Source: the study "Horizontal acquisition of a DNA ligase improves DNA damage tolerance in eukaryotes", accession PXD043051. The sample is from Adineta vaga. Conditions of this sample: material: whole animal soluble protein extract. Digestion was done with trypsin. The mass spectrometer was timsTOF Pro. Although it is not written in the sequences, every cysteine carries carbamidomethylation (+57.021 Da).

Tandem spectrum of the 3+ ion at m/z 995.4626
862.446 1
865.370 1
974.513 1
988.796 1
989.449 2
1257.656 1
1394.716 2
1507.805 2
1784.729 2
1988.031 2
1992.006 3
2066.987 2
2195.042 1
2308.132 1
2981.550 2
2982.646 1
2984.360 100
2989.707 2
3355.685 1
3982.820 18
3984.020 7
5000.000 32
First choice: [+42.0106]-MNASCALQHFCDLHGPQILLCTEAR
Confidence: 0.90
Other possibilities: nothing close
PTMs: acetylation on the N-terminus | Monoisotopic mass: 2983.3561 Da | Precursor error: +3.3 ppm | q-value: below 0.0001
Fragment assignments: 862.446 (y7); 989.449 (p-H2O(3+)); 1257.656 (y11); 1394.716 (y12); 1507.805 (y13); 1784.729 (b15); 2066.987 (y17); 2195.042 (y18); 2308.132 (y19); 2984.360 (p)